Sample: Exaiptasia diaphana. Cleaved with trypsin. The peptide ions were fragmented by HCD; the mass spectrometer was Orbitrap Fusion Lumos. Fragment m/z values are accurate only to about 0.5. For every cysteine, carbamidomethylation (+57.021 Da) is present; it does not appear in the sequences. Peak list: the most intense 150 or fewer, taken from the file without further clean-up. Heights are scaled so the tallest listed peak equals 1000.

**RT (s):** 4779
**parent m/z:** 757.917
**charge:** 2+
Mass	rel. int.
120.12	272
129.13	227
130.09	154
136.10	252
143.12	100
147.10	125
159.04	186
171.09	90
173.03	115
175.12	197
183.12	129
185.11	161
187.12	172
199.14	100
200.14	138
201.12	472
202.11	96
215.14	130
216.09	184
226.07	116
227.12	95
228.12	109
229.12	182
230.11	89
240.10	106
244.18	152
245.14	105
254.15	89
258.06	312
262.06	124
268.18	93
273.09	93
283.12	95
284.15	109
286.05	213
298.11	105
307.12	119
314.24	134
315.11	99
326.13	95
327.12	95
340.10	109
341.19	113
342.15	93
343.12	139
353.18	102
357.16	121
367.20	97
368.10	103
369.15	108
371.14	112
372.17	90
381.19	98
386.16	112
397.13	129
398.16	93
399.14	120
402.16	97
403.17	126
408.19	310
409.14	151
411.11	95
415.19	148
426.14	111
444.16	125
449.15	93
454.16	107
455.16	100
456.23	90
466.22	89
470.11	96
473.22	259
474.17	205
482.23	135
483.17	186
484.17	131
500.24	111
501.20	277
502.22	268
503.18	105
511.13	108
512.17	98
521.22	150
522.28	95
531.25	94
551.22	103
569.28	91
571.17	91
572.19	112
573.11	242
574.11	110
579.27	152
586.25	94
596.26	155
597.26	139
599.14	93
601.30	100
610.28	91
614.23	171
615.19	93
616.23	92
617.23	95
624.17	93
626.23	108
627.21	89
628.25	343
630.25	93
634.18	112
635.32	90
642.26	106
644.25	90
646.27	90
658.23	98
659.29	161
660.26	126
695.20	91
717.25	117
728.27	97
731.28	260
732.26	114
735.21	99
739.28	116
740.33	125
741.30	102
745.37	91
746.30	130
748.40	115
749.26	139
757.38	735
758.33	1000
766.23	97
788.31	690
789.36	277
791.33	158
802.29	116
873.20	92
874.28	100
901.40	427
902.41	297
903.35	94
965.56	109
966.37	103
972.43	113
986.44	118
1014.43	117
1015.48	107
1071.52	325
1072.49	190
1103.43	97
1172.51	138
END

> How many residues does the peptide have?
The peptide has 14 residues.

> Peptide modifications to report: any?
Nope.

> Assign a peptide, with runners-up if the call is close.
DINTGLIGPLITCK
Match confidence: 99%

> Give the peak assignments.
y1 147.10
a2 201.12
b2 229.12
y2 307.12
b3-NH3 326.13
b3 343.12
y3 408.19
b4-H2O 426.14
b4 444.16
b5-H2O 483.17
b5 501.20
y4 521.22
a6 586.25
b6-H2O 596.26
b6 614.23
y5-NH3 617.23
y5 634.18
y6 731.28
y6 isotope 732.26
y7 788.31
y7 isotope 789.36
y8 901.40
y8 isotope 902.41
y9 1014.43
y10 1071.52
y10 isotope 1072.49
y11 1172.51

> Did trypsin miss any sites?
Missed cleavages: none.